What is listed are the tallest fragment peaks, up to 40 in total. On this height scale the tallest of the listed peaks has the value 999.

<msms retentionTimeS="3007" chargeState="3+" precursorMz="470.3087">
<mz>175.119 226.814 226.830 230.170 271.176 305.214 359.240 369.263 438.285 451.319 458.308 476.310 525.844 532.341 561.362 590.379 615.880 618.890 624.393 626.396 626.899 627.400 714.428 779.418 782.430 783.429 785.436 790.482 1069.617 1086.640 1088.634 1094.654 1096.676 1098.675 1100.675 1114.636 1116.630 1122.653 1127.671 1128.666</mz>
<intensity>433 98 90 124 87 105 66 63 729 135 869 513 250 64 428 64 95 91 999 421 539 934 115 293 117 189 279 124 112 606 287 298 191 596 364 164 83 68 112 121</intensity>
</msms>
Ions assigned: 175.119 y1+ +R; 359.240 y3+ +AI; 458.308 y4+ +V; 369.263 b1++ +[TMTpro]-K[TMTpro]; 476.310 b3++ +VD; 525.844 b4++ +V; 561.362 b5++ +A; 271.176 y2-NH3+; 305.214 tag ion
Sequence: [TMTpro]-K[TMTpro]VDVAIR
Assignment confidence: secure
Modified residues: a TMTpro tag on the N-terminus and a TMTpro tag on K1
Formula: C51[13C]14H115N13[15N]4O16
Precursor mass error: -1.1 ppm
Backbone bonds with an ion: 5 of 6
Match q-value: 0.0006
Precursor neutral mass: 1407.904 Da

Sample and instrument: Digestion of the proteins employed trypsin. Acquisition instrument: Orbitrap Fusion Lumos.